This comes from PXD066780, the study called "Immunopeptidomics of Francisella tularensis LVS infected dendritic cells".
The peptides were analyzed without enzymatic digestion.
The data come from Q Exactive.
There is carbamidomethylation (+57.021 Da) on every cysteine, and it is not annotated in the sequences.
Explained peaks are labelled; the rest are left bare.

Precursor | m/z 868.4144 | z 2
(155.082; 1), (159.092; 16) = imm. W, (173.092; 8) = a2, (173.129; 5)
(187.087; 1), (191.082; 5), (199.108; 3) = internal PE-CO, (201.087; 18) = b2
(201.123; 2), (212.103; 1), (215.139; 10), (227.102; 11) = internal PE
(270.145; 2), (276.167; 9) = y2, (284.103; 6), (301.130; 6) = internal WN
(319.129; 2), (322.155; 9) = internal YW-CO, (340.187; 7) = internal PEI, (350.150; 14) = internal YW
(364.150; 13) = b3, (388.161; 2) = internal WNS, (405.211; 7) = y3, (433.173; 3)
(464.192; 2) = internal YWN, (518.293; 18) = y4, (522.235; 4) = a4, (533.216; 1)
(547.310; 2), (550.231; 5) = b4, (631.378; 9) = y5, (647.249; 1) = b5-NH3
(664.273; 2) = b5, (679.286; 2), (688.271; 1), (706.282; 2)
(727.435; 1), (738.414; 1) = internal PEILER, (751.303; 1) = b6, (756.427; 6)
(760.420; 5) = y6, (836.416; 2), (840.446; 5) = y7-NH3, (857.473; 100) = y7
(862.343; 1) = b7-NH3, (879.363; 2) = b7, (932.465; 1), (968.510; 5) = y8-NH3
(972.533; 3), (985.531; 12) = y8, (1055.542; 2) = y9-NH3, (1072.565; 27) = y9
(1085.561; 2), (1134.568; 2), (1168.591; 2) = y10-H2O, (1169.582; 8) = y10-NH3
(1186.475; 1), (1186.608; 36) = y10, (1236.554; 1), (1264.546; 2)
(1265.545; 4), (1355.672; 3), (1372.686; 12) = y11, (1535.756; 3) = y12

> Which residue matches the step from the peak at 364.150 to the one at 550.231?
Gap: 186.081 | Match: tryptophan (W) | Residue mass: 186.079

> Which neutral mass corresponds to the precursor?
Mass (neutral) 1734.814 Da, computed as (m/z − 1.00728) × 2.

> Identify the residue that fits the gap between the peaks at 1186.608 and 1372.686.
Gap: 186.078 | Match: tryptophan (W) | Residue mass: 186.079

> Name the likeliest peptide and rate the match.
AEYWNSQPEILERT (prob. 90%)

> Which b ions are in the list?
b2, b3, b4, b5, b6 and b7.